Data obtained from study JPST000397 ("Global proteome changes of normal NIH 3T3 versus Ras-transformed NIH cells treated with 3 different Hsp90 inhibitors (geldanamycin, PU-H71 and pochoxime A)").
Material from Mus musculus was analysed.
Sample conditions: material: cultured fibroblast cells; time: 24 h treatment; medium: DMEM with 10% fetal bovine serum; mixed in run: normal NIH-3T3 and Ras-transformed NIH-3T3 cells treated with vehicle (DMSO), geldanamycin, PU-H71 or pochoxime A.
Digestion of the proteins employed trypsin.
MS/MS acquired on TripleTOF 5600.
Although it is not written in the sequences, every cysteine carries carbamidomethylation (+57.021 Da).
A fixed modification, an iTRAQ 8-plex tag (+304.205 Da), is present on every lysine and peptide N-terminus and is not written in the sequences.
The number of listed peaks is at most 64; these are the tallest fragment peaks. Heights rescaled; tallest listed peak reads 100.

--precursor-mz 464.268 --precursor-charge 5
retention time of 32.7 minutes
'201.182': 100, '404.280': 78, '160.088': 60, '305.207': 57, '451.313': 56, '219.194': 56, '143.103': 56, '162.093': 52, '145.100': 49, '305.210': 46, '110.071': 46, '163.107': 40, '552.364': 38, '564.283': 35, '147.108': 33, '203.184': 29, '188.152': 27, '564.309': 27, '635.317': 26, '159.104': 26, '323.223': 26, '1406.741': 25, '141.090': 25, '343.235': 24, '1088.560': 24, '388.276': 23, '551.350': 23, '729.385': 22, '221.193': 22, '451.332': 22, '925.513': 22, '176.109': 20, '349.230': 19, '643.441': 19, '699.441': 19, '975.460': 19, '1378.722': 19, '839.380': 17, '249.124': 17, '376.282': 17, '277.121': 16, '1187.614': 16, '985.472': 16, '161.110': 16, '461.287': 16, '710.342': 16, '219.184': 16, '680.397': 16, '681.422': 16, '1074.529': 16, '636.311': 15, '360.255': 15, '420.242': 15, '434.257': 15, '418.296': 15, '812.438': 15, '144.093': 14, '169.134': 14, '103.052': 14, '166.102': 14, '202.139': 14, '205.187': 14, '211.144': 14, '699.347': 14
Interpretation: VFEGNRPTNSIVFTK (very high, 99%)
Elemental formula: C91[13C]14H169N27[15N]2O29
Monoisotopic mass: 2316.3051 Da
Matched intensity: 19%
Bonds covered: 7 of 14
Organism: Mus musculus
Neutral mass: 2316.304 Da
Peaks accounted for:
404.280: b1
451.313: y1
305.210: whole tag
552.364: y2
1406.741: b10
551.350: b2
699.441: y3
376.282: a1
680.397: b3
681.422: y3-H2O